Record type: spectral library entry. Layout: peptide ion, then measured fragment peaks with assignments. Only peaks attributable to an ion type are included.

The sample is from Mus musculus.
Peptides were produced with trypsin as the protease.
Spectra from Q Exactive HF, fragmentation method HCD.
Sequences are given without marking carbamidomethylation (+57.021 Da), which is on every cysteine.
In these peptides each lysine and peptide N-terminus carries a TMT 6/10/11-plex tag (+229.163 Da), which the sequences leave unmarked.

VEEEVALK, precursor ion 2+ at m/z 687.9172
230.170 100 tag ion
301.243 14 a1
329.238 11 b1
358.161 1 EEV internal
376.275 39 y1
388.135 4 EEE internal
430.286 1 a2
458.281 14 b2
489.359 9 y2
559.329 4 a3
560.397 14 y3
587.324 11 b3
659.466 7 y4
716.366 26 b4
787.440 4 a5
788.509 3 y5
815.434 19 b5
886.471 17 b6
917.549 4 y6
999.554 5 b7
1046.591 4 y7
Assignment confidence: 99%